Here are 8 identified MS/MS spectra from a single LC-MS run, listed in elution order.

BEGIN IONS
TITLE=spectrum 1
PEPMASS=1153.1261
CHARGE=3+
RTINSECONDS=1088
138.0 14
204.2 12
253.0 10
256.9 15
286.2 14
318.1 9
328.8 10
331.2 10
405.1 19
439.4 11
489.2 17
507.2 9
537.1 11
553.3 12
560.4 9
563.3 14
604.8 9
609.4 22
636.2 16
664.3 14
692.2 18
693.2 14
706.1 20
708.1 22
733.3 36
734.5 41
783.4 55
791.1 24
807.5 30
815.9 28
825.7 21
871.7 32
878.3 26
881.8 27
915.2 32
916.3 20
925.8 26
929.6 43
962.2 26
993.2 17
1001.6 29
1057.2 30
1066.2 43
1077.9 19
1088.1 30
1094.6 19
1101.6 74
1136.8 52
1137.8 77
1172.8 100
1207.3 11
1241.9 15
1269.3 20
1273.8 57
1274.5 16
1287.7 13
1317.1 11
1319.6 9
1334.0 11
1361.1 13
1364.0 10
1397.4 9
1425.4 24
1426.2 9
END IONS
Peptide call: SRSASPFPSGSEHSAQEDGSEAAASDSSEADSDSD
Confidence: 0.90
Theoretical neutral mass: 3456.3581 Da
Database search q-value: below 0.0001
Protein match: RNA polymerase II-associated factor 1 homolog (Paf1, Q8K2T8)
Protein's organism: Mus musculus
Neutral mass: 3456.356 Da
Residues whose order the peaks leave open: S1-S3, A4-S5, P6-F7, P8-H13, A15-Q16, G19-S20, S25-D26, S28-E29, A30-D35
Annotation:
y3-H2O	318.1
b3	331.2
y4-H2O	405.1
b5	489.2
y6	609.4
b13 2+	664.3
b14 2+	708.1
b7	733.3
b16 2+	807.5
b17 2+	871.7
b18 2+	929.6
b20 2+	1001.6
b21 2+	1066.2
b22 2+	1101.6
b23 2+	1136.8
b24 2+	1172.8
b26 2+	1273.8
b27 2+	1317.1
b29 2+	1425.4

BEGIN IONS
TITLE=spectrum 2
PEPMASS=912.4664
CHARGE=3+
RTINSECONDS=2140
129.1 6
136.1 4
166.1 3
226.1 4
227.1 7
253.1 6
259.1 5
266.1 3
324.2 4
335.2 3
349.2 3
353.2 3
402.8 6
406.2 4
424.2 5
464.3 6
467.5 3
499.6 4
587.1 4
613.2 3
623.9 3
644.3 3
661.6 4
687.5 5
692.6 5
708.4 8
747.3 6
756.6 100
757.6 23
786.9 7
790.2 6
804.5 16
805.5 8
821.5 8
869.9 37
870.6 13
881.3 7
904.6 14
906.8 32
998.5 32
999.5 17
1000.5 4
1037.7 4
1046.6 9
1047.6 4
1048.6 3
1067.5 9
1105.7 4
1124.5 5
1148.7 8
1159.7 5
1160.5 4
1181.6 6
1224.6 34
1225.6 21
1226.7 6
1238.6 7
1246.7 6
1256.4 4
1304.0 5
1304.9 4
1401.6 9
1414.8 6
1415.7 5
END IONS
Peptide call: KPDVSGSGAGAAPEPPASLLEPSRETSK
Confidence: 0.99
Theoretical neutral mass: 2734.3774 Da
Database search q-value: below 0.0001
Protein match: Protein phosphatase Slingshot homolog 1 (Ssh1, Q76I79)
Protein's organism: Mus musculus
Neutral mass: 2734.377 Da
Residues whose order the peaks leave open: K1-P2, D3-V4, S5-A12, P13-E14, P16-A17, P22-R24, T26-K28
Annotation:
y1-H2O	129.1
b2	226.1
b3-NH3	324.2
y3	335.2
y7 2+	402.8
y4	464.3
y8 2+	467.5
y11 2+	623.9
y14 2+	756.6
y7	804.5
y7 iso1	805.5
y16 2+ or y27 3+	869.9
prec-H2O 3+	906.8
b12	998.5
b12 iso1	999.5
y9	1046.6
y9 iso1	1047.6
y22-H2O 2+ or a13	1067.5
y24 2+	1148.7
y10	1159.7
y10 iso1	1160.5
b14	1224.6
b14 iso1	1225.6
y11	1246.7
b16-NH3	1401.6
y13	1414.8
y13 iso1	1415.7

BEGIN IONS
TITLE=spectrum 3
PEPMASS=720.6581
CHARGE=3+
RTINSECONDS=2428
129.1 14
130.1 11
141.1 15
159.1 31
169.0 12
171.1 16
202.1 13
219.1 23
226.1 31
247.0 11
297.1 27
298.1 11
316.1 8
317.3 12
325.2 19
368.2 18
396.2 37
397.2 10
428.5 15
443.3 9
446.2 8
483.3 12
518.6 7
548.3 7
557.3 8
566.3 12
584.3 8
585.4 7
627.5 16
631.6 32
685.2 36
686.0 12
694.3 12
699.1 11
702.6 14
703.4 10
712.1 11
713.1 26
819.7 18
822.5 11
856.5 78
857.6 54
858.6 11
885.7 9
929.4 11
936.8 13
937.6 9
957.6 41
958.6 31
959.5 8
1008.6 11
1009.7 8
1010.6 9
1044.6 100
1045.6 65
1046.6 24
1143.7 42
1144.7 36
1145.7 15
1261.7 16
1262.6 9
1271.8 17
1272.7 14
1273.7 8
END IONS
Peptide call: DMGSCEIYPQTIQHNPNGR
Confidence: 0.90
Theoretical neutral mass: 2158.9524 Da
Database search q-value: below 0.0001
Protein match: Coatomer subunit beta' (Copb2, O55029)
Protein's organism: Mus musculus
Neutral mass: 2158.952 Da
Residues whose order the peaks leave open: D1-M2, C5-I7, P9-Q10, T11-I12, P16-R19
Annotation:
a2	219.1
b2	247.0
y4	443.3
y9 2+	518.6
y5	557.3
y11 2+	631.6
y6	694.3
y12 2+	713.1
y7	822.5
y15 2+	885.7
y16 2+	929.4
y17 2+	957.6
y11	1261.7
y11 iso1	1262.6

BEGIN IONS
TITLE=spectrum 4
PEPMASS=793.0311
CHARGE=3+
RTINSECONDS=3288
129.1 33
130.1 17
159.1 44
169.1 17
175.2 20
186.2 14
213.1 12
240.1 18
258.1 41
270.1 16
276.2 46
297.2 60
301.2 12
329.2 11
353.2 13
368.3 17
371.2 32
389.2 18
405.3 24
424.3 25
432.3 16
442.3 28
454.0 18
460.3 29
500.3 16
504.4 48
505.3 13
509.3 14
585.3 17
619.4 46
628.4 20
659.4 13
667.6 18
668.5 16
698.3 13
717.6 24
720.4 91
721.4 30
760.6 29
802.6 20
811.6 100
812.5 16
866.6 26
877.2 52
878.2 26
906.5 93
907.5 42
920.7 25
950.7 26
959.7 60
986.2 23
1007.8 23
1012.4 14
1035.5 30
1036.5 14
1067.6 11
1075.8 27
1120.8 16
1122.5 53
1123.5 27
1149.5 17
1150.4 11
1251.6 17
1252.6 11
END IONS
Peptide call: SSTLAPAQPDGTESEWTDVETR
Confidence: 0.99
Theoretical neutral mass: 2376.0717 Da
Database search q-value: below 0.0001
Protein match: Kinesin-like protein KIF23 (Kif23, E9Q5G3)
Protein's organism: Mus musculus
Neutral mass: 2376.071 Da
Residues whose order the peaks leave open: S1-L4, P6-A7, P9-T12, E20-R22
Annotation:
imm. W	159.1
y1 or b2	175.2
b3-H2O	258.1
y2 or b3	276.2
b4-H2O	371.2
b4	389.2
y3	405.3
a5	432.3
b5-H2O	442.3
y7 2+	454.0
b5	460.3
y4	504.4
y4 iso1	505.3
y5	619.4
b7	628.4
y6	720.4
y6 iso1	721.4
y14-H2O 2+	802.6
y14 2+	811.6
y15-H2O 2+	866.6
y7	906.5
y7 iso1	907.5
y17 2+	959.7
y18-H2O 2+	986.2
y8	1035.5
y8 iso1	1036.5
y9	1122.5
y9 iso1	1123.5
y10	1251.6
y10 iso1	1252.6

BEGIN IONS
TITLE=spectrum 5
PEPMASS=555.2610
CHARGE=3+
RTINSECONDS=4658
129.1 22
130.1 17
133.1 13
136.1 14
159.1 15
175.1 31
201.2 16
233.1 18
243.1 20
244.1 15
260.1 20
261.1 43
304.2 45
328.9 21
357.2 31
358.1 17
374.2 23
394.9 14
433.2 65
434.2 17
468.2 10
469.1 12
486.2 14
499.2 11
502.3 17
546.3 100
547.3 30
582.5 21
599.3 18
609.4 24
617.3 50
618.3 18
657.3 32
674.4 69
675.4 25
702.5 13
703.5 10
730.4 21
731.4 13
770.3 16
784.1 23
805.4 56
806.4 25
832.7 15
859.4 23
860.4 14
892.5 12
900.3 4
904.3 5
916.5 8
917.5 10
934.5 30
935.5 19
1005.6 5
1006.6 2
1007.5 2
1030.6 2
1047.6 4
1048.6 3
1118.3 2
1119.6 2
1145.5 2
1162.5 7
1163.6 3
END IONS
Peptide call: MELQDLEMQLEER
Confidence: 0.99
Theoretical neutral mass: 1662.7593 Da
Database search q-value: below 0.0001
Protein match: Protein ITPRID2 (Itprid2, Q922B9)
Protein's organism: Mus musculus
Neutral mass: 1662.761 Da
Residues whose order the peaks leave open: M1-E2
Annotation:
y1	175.1
a2	233.1
b2	261.1
y2	304.2
b3	374.2
y3	433.2
y3 iso1	434.2
y7 2+	468.2
b4	502.3
y4	546.3
y4 iso1	547.3
b5-H2O	599.3
b5	617.3
b5 iso1	618.3
y5-NH3	657.3
y5	674.4
y5 iso1	675.4
y11 2+	702.5
b6	730.4
b6 iso1	731.4
y6	805.4
y6 iso1	806.4
b7	859.4
b7 iso1	860.4
y7-H2O	916.5
y7-NH3	917.5
y7	934.5
y7 iso1	935.5
y8	1047.6
b9	1118.3
y9	1162.5
y9 iso1	1163.6

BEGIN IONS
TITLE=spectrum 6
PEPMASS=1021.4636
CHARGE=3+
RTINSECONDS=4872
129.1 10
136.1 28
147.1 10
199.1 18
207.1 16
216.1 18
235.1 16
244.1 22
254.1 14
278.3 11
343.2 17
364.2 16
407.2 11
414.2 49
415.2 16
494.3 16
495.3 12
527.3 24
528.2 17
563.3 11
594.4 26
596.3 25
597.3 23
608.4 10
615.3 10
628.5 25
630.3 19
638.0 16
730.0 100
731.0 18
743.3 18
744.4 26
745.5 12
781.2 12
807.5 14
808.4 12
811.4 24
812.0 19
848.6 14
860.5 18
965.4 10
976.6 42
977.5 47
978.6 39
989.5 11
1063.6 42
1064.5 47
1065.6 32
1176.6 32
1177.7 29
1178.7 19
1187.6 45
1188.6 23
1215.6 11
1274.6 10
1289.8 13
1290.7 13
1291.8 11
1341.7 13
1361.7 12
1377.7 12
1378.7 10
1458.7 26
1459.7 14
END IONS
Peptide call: SFEFEDASSLQSLYPSSPTENGTESQPK
Confidence: 0.90
Theoretical neutral mass: 3061.3676 Da
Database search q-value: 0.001
Protein match: DENN domain-containing protein 2B (Dennd2b, Q924W7)
Protein's organism: Mus musculus
Neutral mass: 3061.369 Da
Residues whose order the peaks leave open: S1-F2, F4-L13, P18-T19, N21-Q26
Annotation:
y1-H2O	129.1
imm. Y	136.1
y1	147.1
a2	207.1
b2	235.1
y2	244.1
b3	364.2
y11 2+	594.4
y12 2+	638.0
y14 2+	730.0
y15 2+	811.4
y8	860.5
y9	989.5
y11	1187.6
y11 iso1	1188.6
y12	1274.6
y13	1361.7
y14 or b27 2+	1458.7

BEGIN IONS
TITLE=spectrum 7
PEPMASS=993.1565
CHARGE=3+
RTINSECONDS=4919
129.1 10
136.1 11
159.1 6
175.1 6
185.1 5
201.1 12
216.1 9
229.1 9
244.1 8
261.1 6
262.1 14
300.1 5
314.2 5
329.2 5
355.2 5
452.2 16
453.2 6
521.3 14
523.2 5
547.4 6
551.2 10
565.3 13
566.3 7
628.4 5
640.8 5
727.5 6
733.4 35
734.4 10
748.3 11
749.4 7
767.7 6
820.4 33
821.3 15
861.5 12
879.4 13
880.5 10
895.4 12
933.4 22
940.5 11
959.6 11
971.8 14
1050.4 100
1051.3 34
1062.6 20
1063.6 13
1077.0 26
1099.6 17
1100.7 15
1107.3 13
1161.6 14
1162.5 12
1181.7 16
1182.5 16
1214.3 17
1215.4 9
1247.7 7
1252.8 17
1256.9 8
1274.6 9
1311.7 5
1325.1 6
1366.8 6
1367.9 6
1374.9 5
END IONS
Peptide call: ADGSGYGSALPPEKLPYLVELSPDGSDSR
Confidence: 0.90
Theoretical neutral mass: 2976.4353 Da
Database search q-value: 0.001
Neutral mass: 2976.448 Da
Residues whose order the peaks leave open: A1-G3, S4-Y6, G7-L10, P11-Y17, P23-D24, G25-D27
Annotation:
imm. Y	136.1
a2	159.1
y1	175.1
a3	216.1
b3	244.1
y5 2+	261.1
y2	262.1
b4-NH3	314.2
y5	521.3
a6	523.2
b6	551.2
y7	733.4
y7 iso1	734.4
b9-H2O	748.3
b9-H2O iso1	749.4
y8	820.4
y8 iso1	821.3
b10-H2O	861.5
b10	879.4
b10 iso1	880.5
y9	933.4
y19 2+	1050.4
y10	1062.6
y10 iso1	1063.6
y11	1161.6
y11 iso1	1162.5
y23 2+	1214.3
y12	1274.6
y26 2+	1367.9

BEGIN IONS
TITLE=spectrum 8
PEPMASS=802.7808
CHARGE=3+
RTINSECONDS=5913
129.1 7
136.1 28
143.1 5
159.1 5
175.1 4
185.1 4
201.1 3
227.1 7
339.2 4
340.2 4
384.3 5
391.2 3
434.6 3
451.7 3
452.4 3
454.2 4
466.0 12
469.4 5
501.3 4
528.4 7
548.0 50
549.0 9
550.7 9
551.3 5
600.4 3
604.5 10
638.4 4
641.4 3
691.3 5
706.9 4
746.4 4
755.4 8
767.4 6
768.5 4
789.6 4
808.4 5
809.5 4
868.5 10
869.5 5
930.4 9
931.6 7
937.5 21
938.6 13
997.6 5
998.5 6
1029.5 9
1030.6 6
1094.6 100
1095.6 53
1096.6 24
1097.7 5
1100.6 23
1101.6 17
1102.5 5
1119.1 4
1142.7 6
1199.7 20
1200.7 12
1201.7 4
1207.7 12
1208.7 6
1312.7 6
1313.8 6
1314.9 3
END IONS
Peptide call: GLPLKDALEYVIPELNIHCLR
Confidence: 0.99
Theoretical neutral mass: 2405.3141 Da
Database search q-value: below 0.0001
Protein match: Signal-induced proliferation-associated 1-like protein 3 (Sipa1l3, G3X9J0)
Protein's organism: Mus musculus
Neutral mass: 2405.321 Da
Residues whose order the peaks leave open: G1-L8, C19-L20
Annotation:
imm. Y	136.1
a2	143.1
y1	175.1
y3	391.2
b9 2+	469.4
y4	528.4
y9 2+	548.0
b10 2+	550.7
b11 2+	600.4
y10 2+	604.5
y5	641.4
y6	755.4
b8	808.4
y7	868.5
y7 iso1	869.5
b9	937.5
b9 iso1	938.6
y8	997.6
y9	1094.6
y9 iso1	1095.6
b10	1100.6
b10 iso1	1101.6
b11	1199.7
b11 iso1	1200.7
y10	1207.7
y10 iso1	1208.7
b12	1312.7
b12 iso1	1313.8

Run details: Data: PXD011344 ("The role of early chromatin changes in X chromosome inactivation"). organism=Mus musculus. Nuclear extracts, anti-FLAG M2 magnetic bead IP, on-bead trypsin/LysC digestion, C18 StageTip desalting; nano-LC on 50 cm C18 column, 100 min gradient, Orbitrap Fusion with HCD fragmentation and ion trap MS2; label-free quantification. Conditions of this sample: strain: TX1072 female embryonic stem cell line or derived clone; material: embryonic stem cell nuclear extract; extract: anti-FLAG immunoprecipitation, on-bead digest. The protein sample was treated with trypsin for digestion. The instrument in this experiment was Orbitrap Fusion; ions were fragmented by HCD. Fragment m/z values are accurate only to about 0.5.